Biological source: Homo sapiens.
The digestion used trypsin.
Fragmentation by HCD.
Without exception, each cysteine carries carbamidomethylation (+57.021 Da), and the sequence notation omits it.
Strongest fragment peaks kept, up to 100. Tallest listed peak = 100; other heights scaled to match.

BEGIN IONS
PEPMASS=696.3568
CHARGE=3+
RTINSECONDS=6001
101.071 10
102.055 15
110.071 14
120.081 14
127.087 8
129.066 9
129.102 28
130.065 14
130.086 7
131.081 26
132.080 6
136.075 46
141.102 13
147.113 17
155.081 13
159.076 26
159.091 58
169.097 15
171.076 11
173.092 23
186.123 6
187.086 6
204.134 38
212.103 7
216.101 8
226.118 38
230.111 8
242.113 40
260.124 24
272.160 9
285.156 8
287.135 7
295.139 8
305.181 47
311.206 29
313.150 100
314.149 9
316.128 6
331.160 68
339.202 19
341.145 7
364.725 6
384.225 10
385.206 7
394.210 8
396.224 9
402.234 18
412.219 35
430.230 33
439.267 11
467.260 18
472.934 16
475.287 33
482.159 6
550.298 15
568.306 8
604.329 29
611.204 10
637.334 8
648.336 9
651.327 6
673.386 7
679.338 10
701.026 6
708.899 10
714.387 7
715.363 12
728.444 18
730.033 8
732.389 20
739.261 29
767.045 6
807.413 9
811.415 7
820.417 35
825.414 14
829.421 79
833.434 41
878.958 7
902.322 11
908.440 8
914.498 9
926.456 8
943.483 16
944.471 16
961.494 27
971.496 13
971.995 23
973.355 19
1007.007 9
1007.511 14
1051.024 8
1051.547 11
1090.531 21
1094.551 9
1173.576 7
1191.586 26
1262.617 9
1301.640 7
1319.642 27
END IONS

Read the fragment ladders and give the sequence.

The neutral mass of the precursor (m/z 696.3568, 3+) is 2086.049 Da.

Series: y; read from: C-terminus; start: water plus a proton (19.018):
y1 147.113: +128.095 = K
y2 204.134: +57.021 = G
y3 305.181: +101.047 = T
y5 475.287: +170.106 = perhaps A + V, or G + L/I (order unknown)
y6 604.329: +129.042 = E
y7 732.389: +128.060 = Q
y8 833.434: +101.045 = T
y9 961.494: +128.060 = Q
y10 1090.531: +129.037 = E
y11 1191.586: +101.055 = T
y12 1262.617: +71.031 = A
y13 1319.642: +57.025 = G
Final y -> MH+: 767.41 = a stretch of undetermined residues

With a proton (1.007) as the starting point, the b ladder from the N-terminus reads:
b2 159.076: +158.069 = perhaps A + S, or G + T (order unknown)
b3 260.124: +101.048 = T
b4 331.160: +71.036 = A
b5 430.230: +99.070 = V

Between the cleavages of b 430.230 and y 1319.642, by the precursor mass: 338.19 = a stretch of undetermined residues

Reading, N- to C-terminus: [158.069]TAV[338.19]GATEQTQE[170.106]TGK (unresolved stretches are given as masses).

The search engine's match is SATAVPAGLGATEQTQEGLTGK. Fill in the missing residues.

158.069: SA, 158.069 by calculation
338.19: PAGL, 338.195 by calculation
170.106: GL, 170.106 by calculation
The peptide's calculated mass is 2086.054 Da.

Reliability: near certain, 99%
Assignments:
* 101.071 = Q immonium
* 102.055 = E immonium
* 129.066 = AG internal
* 129.102 = y1-H2O+
* 130.086 = y1-NH3+
* 131.081 = a2+
* 141.102 = PA-CO internal
* 147.113 = y1+
* 155.081 = AT-H2O internal
* 159.076 = b2+
* 169.097 = PA internal
* 173.092 = AT internal
* 186.123 = y2-H2O+
* 204.134 = y2+
* 212.103 = QT-H2O internal
* 226.118 = PAG internal
* 230.111 = QT internal
* 242.113 = b3-H2O+
* 260.124 = b3+
* 272.160 = TAV internal
* 305.181 = y3+
* 313.150 = b4-H2O+
* 331.160 = b4+
* 339.202 = AVPA internal
* 396.224 = PAGLG internal
* 402.234 = a5+
* 412.219 = b5-H2O+
* 430.230 = b5+
* 467.260 = PAGLGA internal
* 475.287 = y5+
* 604.329 = y6+
* 637.334 = b8-H2O+
* 715.363 = y7-NH3+
* 732.389 = y7+
* 820.417 = y17-H2O++
* 829.421 = y17++
* 833.434 = y8+
* 878.958 = y18++
* 943.483 = y9-H2O+
* 944.471 = y9-NH3+
* 961.494 = y9+
* 1090.531 = y10+
* 1173.576 = y11-H2O+
* 1191.586 = y11+
* 1262.617 = y12+
* 1301.640 = y13-H2O+
* 1319.642 = y13+